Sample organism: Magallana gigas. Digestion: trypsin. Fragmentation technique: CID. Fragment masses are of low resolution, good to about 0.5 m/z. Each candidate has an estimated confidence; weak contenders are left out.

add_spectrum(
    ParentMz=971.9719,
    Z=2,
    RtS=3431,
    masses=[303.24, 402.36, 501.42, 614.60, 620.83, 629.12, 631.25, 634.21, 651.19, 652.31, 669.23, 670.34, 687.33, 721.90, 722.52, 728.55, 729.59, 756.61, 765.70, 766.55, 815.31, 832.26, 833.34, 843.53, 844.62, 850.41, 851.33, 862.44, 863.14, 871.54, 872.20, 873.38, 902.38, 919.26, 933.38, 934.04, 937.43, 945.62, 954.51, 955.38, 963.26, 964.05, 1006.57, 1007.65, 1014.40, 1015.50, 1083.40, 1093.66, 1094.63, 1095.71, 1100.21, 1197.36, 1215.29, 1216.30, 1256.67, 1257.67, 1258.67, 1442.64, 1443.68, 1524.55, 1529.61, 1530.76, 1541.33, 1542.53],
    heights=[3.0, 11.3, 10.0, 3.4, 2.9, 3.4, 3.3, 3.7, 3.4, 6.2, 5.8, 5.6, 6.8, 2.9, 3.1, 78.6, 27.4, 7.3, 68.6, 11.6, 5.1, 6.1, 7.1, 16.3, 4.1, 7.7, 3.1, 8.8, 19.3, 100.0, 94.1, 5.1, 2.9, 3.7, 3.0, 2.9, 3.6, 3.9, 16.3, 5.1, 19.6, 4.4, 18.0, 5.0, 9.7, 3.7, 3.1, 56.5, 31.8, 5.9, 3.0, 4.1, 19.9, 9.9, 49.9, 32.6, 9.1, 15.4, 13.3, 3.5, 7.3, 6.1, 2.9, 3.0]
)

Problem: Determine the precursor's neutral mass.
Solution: The calculation (m/z − 1.00728) × 2 returns 1941.929 Da.

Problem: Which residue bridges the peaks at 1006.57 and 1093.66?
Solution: That is a gap of 87.09, so it matches serine (S) (residue mass 87.03).

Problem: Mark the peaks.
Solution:
303.24 y2 +KR
402.36 y3 +V
501.42 y4 +V
614.60 y5 +L
728.55 y6 +N
843.53 y7 +D
1006.57 y8 +Y
1093.66 y9 +S
1256.67 y10 +Y
629.12 y10++
721.90 y11++ +W
765.70 y12++ +S
871.54 y14++ +PD
687.33 b6
850.41 b7 +Y
937.43 b8 +S
1442.64 b12
862.44 y14-H2O++
669.23 b6-H2O
832.26 b7-H2O
833.34 b7-NH3
1083.40 b9-NH3
963.26 precursor-H2O++
729.59 y6 M+1
844.62 y7 M+1
851.33 b7 M+1
1007.65 y8 M+1
1094.63 y9 M+1
1257.67 y10 M+1
1443.68 b12 M+1

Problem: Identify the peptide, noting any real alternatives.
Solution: SNPDSWYSYDNLVVKR
Certainty: confident

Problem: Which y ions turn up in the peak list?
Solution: y2, y3, y4, y5, y6, y7, y8, y9, y10, y11, y12 and y14.

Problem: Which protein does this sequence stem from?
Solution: Uncharacterized protein (A0A8W8IAP3), residues 34 to 49; it is shared, with other genes numbering 1.